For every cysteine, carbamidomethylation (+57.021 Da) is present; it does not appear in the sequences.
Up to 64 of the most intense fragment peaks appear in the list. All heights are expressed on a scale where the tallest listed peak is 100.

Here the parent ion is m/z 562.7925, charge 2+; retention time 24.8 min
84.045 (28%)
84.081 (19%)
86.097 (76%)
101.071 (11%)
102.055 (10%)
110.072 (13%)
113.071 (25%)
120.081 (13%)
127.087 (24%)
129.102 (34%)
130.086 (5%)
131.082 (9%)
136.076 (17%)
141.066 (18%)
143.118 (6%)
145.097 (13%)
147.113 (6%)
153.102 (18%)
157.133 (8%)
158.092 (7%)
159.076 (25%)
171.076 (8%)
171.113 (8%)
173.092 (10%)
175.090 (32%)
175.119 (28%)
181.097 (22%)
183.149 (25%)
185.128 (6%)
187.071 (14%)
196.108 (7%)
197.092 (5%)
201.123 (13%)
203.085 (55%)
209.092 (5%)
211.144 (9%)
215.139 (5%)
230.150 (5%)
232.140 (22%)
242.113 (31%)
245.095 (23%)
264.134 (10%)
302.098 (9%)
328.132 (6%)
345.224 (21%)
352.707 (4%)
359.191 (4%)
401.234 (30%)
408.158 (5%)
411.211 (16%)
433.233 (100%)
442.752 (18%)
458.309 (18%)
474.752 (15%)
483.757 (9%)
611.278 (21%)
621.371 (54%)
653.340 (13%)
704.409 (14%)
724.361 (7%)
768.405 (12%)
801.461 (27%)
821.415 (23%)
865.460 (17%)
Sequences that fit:
1. ASTPM[Oxidation]YLLGR (confidence 0.99)
Modified residues: oxidation on M5
Theoretical neutral mass: 1123.5696 Da
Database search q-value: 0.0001
Source protein: asparagine synthase (glutamine-hydrolyzing) (asnB, B6EHL2)
Location: 326-335
Order not fixed by the main ion series: A1-S2
Ion assignments: 175.12: y1, 232.14: y2, 345.22: y3, 458.31: y4, 621.37: y5, 768.41: y6, 865.46: y7, 433.23: y7++, 483.76: y8++, 159.08: b2, 158.09: y1-NH3, 704.41: y6-CH4SO, 801.46: y7-CH4SO, 401.23: y7-CH4SO++, 474.75: y8-H2O++, 141.07: b2-H2O, 242.11: b3-H2O, 131.08: a2, 143.12: internal LG-CO, 171.11: internal LG, 245.10: internal PM[Oxidation], 408.16: internal PM[Oxidation]Y, 86.10: imm. L/I, 136.08: imm. Y

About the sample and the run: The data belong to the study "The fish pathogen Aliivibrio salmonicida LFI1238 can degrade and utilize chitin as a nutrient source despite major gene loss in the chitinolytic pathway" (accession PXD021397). The sample derives from Aliivibrio salmonicida LFI1238. Enzyme: trypsin. Instrument = Q Exactive; fragmentation = HCD.